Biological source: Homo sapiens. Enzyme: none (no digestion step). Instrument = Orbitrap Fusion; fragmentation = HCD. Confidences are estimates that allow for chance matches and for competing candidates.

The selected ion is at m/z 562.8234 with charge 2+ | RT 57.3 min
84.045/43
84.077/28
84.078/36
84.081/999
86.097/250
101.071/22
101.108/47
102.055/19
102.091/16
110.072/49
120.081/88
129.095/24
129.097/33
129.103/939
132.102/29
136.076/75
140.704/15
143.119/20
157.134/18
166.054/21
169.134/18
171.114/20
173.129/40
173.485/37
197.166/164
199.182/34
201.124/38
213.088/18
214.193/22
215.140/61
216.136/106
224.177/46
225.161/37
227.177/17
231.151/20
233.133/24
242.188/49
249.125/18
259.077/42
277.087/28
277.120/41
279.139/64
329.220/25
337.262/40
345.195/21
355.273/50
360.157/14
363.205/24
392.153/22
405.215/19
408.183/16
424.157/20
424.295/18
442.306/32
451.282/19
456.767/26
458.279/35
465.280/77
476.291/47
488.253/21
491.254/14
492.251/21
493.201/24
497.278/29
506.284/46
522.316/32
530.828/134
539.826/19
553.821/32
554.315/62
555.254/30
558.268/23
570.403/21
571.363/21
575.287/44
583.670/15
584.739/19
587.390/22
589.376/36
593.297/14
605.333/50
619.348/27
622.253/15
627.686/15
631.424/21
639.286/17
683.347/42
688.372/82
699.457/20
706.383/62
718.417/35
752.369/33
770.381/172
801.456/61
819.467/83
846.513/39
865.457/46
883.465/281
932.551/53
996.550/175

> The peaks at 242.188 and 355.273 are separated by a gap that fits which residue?
The difference is 113.085, which corresponds to leucine or isoleucine (L/I), residue mass 113.084.

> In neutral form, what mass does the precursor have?
By the relation M = (m/z − 1.00728) × 2, M is 1123.632 Da.

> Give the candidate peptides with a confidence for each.
KLLSKFEM[+15.9949]I
Posterior probability: 0.99

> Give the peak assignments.
ion	m/z
y1	132.102
y2	279.139
y3	408.183
y4	555.254
y5	683.347
y6	770.381
y7	883.465
y8	996.550
b2	242.188
b3	355.273
b4	442.306
b5	570.403
b7	846.513
b8++	497.278
y2-CH4SO	215.140
y4-CH4SO	491.254
y5-CH4SO	619.348
y6-CH4SO	706.383
y6-H2O	752.369
y7-CH4SO	819.467
y7-H2O	865.457
y8-CH4SO	932.551
b2-H2O	224.177
b2-NH3	225.161
b3-H2O	337.262
b4-H2O	424.295
b6-H2O	699.457
a1	101.108
a2	214.193
p-CH4SO++	530.828
p-H2O++	553.821
p-NH3++	554.315
int LSK	329.220
int SKF-H2O	345.195
int SKF	363.205
int KFE	405.215
int FEM[+15.9949]	424.157
int LSKF	476.291
int SKFE	492.251
immonium E-H2O	84.045
immonium K-NH3	84.081
immonium L/I	86.097
immonium E	102.055
immonium F	120.081

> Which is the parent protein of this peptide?
Rho-associated protein kinase 1 (ROCK1, Q13464), residues 105 to 113 (other genes whose proteins hold it: 1).

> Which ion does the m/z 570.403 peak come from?
m/z 570.403, ion b5, the first 5 residues (KLLSK), charge 1+.